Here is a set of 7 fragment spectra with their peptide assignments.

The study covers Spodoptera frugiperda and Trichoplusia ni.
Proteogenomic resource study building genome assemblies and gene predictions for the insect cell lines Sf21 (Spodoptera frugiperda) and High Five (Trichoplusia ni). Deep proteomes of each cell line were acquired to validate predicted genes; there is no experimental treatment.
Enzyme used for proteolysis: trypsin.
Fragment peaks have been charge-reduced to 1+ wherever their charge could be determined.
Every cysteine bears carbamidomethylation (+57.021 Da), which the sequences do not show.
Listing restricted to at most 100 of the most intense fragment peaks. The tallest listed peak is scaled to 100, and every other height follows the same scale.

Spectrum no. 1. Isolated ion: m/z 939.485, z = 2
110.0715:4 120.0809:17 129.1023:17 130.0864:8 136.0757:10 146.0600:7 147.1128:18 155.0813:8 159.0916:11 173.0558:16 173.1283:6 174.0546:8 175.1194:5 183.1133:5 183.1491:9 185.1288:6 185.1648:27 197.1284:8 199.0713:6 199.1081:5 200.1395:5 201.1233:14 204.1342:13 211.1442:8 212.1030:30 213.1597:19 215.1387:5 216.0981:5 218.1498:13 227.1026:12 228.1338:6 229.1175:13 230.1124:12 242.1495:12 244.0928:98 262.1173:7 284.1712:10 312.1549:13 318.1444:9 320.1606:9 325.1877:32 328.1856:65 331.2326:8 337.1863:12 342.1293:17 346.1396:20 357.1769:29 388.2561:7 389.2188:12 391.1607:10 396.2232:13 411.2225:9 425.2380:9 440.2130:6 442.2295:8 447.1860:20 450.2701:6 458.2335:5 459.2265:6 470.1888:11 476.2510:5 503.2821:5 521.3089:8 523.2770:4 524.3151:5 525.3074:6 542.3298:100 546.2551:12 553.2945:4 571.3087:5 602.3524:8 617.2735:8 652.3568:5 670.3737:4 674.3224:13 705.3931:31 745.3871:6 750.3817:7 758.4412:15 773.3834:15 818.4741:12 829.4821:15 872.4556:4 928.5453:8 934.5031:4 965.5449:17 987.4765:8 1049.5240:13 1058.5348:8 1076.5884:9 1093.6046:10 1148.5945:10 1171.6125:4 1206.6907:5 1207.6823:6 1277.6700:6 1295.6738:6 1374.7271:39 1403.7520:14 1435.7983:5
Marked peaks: 147.11 y1, 204.13 y2, 388.26 y4, 503.28 y5, 602.35 y6, 758.44 y8, 829.48 y9, 928.55 y10, 1277.67 y13, 1374.73 y14, 173.06 b2, 244.09 b3, 357.18 b4, 129.10 y1-18, 130.09 y1-17, 216.10 a3, 228.13 int VAG, 242.15 int GAL, 318.14 int PGY, 389.22 int GALF, 447.19 int PGYE, 546.26 int PGYEV, 120.08 immonium F, 136.08 immonium Y
Match: DGALFPGYEVAGVVDAIGK (99%)
Share of listed intensity explained: 31% | Cleavages seen: 13 of 18

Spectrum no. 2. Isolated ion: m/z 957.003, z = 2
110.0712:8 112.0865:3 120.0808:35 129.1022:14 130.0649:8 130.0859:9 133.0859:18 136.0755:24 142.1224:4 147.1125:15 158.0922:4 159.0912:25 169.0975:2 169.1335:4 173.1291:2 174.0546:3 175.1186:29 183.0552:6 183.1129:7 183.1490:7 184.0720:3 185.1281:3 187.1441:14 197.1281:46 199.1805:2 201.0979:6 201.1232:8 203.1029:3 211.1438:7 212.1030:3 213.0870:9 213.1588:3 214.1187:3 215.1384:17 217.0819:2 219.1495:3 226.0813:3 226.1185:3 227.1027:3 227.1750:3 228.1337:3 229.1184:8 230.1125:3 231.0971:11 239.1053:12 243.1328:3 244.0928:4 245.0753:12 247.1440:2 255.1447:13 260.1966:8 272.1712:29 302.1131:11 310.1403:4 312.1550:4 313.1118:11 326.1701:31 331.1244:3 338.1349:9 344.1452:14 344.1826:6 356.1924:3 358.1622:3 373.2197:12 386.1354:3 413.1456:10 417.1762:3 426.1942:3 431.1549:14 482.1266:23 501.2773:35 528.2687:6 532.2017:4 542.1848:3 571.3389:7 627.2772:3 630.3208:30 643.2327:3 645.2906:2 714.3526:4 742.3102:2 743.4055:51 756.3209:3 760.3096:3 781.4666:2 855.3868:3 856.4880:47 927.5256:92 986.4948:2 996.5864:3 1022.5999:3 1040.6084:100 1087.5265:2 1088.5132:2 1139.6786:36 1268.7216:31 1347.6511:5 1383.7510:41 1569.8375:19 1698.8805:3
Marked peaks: 175.12 y1, 272.17 y2, 373.22 y3, 501.28 y4, 630.32 y5, 743.41 y6, 856.49 y7, 927.53 y8, 1040.61 y9, 1139.68 y10, 1268.72 y11, 1383.75 y12, 1569.84 y13, 1698.88 y14, 215.14 b2, 344.18 b3, 645.29 b5, 986.49 b8, 158.09 y1-17, 255.14 y2-17, 356.19 y3-17, 1022.60 y9-18, 197.13 b2-18, 326.17 b3-18, 627.28 b5-18, 756.32 b6-18, 855.39 b7-18, 187.14 a2, 185.13 int LA, 199.18 int IL-28, 201.12 int EV-28, 203.10 int TE-28, 212.10 int QT-18, 213.09 int TE-18, 213.16 int VL, 217.08 int DE-28, 227.18 int IL, 229.12 int EV, 230.11 int QT, 231.10 int TE, 243.13 int LE, 245.08 int DE, 302.11 int WD, 344.15 int DEV, 413.15 int EWD-18, 417.18 int TEW, 431.15 int EWD, 532.20 int TEWD, 112.09 immonium R-17, 159.09 immonium W
Match: LTEWDEVLAILEQTPR (99%)
Share of listed intensity explained: 72% | Cleavages seen: 14 of 15 | Protein: Tubulin-specific chaperone cofactor E-like protein isoform X1 (LOC118267462, A0A9R0D240) | Organism: Spodoptera frugiperda

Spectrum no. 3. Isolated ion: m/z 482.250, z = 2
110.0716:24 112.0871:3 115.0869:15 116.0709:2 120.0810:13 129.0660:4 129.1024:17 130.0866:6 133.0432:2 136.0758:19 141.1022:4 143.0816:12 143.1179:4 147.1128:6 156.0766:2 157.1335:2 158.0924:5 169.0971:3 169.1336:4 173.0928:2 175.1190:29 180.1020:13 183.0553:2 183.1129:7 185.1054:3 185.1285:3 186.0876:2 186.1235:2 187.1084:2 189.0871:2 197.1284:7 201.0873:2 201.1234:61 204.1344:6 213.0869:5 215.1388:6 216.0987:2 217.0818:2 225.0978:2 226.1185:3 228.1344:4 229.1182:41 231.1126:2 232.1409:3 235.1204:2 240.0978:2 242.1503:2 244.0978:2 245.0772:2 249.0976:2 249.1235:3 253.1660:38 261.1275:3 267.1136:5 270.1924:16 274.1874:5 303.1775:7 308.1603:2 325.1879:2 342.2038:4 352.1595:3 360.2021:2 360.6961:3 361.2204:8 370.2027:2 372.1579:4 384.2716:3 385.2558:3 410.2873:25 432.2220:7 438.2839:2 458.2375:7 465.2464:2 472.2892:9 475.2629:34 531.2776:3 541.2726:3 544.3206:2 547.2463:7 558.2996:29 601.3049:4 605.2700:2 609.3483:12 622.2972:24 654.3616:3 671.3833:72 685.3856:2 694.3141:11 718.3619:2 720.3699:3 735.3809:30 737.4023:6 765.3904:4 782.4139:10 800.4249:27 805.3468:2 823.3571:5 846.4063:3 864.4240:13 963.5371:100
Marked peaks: 175.12 y1, 274.19 y2, 361.22 y3, 475.26 y4, 622.30 y5, 735.38 y6, 864.42 y7, 229.12 b2, 342.20 b3, 158.09 y1-17, 458.24 y4-17, 558.30 y5-64, 605.27 y5-17, 671.38 y6-64, 718.36 y6-17, 800.42 y7-64, 846.41 y7-18, 201.12 a2, 112.09 immonium R-17
Match: VELM(+15.99)NSVR (99%)
Share of listed intensity explained: 42% | Cleavages seen: 7 of 7 | Protein: Protein claret segregational (LOC118267109, A0A2H1WLZ7) | Organism: Spodoptera frugiperda

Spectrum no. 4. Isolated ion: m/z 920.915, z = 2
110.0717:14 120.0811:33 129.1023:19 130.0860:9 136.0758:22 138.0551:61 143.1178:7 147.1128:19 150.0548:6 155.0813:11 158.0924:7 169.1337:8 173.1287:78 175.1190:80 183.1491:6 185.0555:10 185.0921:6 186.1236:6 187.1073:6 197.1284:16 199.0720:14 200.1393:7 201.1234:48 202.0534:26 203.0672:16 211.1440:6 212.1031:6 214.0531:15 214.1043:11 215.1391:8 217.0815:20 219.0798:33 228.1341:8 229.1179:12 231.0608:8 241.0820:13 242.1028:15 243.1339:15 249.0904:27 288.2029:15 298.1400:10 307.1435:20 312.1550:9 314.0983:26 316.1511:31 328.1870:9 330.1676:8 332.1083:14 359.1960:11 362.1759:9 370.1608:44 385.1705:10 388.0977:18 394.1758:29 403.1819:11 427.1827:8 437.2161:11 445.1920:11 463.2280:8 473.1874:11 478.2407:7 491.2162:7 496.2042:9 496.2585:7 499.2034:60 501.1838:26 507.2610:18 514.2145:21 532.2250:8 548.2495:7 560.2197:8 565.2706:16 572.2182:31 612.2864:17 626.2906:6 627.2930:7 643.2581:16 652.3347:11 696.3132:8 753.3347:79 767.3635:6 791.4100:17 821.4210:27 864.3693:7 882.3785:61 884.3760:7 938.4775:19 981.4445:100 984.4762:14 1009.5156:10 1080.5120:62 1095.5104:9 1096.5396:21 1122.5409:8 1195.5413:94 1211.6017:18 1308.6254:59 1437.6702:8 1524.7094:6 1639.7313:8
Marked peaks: 147.11 y1, 307.14 y2, 394.18 y3, 507.26 y4, 791.41 y7, 938.48 y8, 1009.52 y9, 1096.54 y10, 219.08 b2, 129.10 y1-18, 130.09 y1-17, 496.26 y9-18^2, 155.08 b2-64, 120.08 immonium F, 136.08 immonium Y
Match: AM(+15.99)YDTFSAFGNILSCK (90%)
Share of listed intensity explained: 14% | Cleavages seen: 9 of 15 | Protein: Polyadenylate-binding protein (LOC118279494, A0A2H1W6T4) | Organism: Spodoptera frugiperda

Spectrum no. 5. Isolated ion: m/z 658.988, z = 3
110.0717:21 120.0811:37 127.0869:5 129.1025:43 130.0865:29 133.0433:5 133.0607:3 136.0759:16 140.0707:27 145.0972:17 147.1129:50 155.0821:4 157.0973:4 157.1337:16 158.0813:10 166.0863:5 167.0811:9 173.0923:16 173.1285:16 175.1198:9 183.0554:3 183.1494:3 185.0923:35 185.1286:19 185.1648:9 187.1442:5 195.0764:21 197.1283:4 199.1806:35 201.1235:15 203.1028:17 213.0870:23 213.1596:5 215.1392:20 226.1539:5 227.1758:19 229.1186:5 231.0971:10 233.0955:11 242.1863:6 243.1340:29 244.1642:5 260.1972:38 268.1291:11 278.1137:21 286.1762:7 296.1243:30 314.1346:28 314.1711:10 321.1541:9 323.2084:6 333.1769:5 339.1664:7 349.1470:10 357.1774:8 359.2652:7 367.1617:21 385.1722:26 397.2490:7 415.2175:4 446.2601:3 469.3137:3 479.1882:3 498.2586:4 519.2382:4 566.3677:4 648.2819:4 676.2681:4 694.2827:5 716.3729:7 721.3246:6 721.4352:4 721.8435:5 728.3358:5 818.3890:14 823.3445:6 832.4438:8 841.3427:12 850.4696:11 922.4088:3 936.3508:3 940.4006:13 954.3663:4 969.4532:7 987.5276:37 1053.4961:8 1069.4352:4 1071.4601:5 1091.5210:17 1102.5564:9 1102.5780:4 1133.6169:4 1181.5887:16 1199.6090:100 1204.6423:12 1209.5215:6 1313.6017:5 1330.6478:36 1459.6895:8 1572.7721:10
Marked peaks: 147.11 y1, 260.20 y2, 359.27 y3, 850.47 y7, 987.53 y8, 1102.56 y9, 1199.61 y10, 1330.65 y11, 1459.69 y12, 1572.77 y13, 231.10 b2, 129.10 y1-18, 130.09 y1-17, 242.19 y2-18, 1181.59 y10-18, 721.84 y12-17^2, 213.09 b2-18, 314.13 b3-18, 385.17 b4-18, 498.26 b5-18, 203.10 a2, 145.10 int TA-28, 155.08 int TA-18, 157.13 int AL-28, 173.09 int TA, 185.13 int AL, 185.16 int VL-28, 213.16 int VL, 215.14 int LE-28, 243.13 int LE, 286.18 int TAL, 314.17 int ALE, 415.22 int TALE, 479.19 int PDHE, 694.28 int PDHENT, 110.07 immonium H, 120.08 immonium F
Match: ETTALEMPDHENTFVLK (99%)
Share of listed intensity explained: 56% | Cleavages seen: 11 of 16

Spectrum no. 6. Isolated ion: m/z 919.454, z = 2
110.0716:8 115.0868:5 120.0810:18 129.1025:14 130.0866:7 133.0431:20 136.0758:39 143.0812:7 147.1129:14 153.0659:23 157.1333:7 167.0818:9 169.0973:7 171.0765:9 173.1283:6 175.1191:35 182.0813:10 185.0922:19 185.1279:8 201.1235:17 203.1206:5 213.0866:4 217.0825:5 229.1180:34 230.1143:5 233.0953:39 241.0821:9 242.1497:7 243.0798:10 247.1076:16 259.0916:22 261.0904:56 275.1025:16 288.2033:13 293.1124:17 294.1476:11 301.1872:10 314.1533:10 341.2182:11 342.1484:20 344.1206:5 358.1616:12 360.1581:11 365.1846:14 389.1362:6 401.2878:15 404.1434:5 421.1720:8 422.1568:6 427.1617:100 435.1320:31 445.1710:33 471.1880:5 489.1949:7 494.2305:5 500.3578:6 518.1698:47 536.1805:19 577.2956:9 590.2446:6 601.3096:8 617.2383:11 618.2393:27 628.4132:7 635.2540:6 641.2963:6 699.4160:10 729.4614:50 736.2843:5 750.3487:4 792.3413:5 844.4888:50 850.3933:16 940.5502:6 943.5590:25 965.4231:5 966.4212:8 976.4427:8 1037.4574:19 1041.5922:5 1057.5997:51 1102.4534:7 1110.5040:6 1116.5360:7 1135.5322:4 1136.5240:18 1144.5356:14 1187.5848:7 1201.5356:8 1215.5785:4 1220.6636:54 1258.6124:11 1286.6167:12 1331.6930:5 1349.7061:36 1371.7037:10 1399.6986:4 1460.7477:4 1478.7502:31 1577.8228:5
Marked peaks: 175.12 y1, 288.20 y2, 401.29 y3, 500.36 y4, 628.41 y5, 729.46 y6, 844.49 y7, 943.56 y8, 1057.60 y9, 1220.66 y10, 1349.71 y11, 1478.75 y12, 1577.82 y13, 261.09 b2, 360.16 b3, 618.24 b5, 1331.69 y11-18, 1460.75 y12-18, 243.08 b2-18, 342.15 b3-18, 471.19 b4-18, 233.10 a2, 590.24 a5, 341.22 int QVL, 358.16 int VEE, 404.14 int EEY-18, 422.16 int EEY, 136.08 immonium Y
Match: EMVEEYNVDTQVLLR (99%)
Share of listed intensity explained: 41% | Cleavages seen: 13 of 14

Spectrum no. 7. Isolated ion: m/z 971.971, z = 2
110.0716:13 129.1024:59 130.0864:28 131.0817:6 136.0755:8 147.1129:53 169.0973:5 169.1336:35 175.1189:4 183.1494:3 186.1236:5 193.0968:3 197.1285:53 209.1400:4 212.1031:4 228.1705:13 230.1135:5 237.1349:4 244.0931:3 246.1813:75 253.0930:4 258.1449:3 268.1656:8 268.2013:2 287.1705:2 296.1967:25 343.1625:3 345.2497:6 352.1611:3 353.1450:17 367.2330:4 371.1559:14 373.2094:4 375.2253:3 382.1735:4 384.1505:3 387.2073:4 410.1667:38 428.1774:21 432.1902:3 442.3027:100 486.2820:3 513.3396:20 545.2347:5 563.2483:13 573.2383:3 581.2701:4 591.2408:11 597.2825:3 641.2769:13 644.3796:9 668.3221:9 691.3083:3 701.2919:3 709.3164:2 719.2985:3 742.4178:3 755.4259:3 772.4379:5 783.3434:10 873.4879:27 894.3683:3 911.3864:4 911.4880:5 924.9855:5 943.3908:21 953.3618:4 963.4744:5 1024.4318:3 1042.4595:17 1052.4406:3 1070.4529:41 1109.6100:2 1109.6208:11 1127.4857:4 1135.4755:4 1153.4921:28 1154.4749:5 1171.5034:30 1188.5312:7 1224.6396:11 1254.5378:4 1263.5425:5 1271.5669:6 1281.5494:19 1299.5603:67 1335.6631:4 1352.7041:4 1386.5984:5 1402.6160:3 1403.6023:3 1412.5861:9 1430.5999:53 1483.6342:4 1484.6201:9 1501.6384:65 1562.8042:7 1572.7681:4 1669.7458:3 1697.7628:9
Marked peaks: 147.11 y1, 246.18 y2, 345.25 y3, 442.30 y4, 513.34 y5, 644.38 y6, 772.44 y7, 873.49 y8, 1109.61 y10, 1224.64 y11, 1352.70 y12, 371.16 b4, 428.18 b5, 591.24 b6, 719.30 b7, 1070.45 b10, 1171.50 b11, 1299.56 b12, 1430.60 b13, 1501.64 b14, 1697.76 b16, 129.10 y1-18, 130.09 y1-17, 228.17 y2-18, 1335.66 y12-17, 353.15 b4-18, 410.17 b5-18, 701.29 b7-18, 1052.44 b10-18, 1153.49 b11-18, 1154.47 b11-17, 1281.55 b12-18, 641.28 b12-18^2, 1412.59 b13-18, 1483.63 b14-18, 1484.62 b14-17, 343.16 a4, 563.25 a6, 691.31 a7, 1042.46 a10, 1271.57 a12, 169.10 int AP, 169.13 int PV-28, 197.13 int PV, 209.14 int HV-28, 212.10 int TQ-18, 230.11 int TQ, 237.13 int HV, 244.09 int QD, 253.09 int DH, 268.17 int APV, 296.20 int PVV, 352.16 int DHV, 367.23 int APVV, 432.19 int TQMA, 110.07 immonium H, 136.08 immonium Y
Match: (-17.03)-QTGTGYQDHVTQMAPVVK (99%)
Share of listed intensity explained: 84% | Cleavages seen: 13 of 17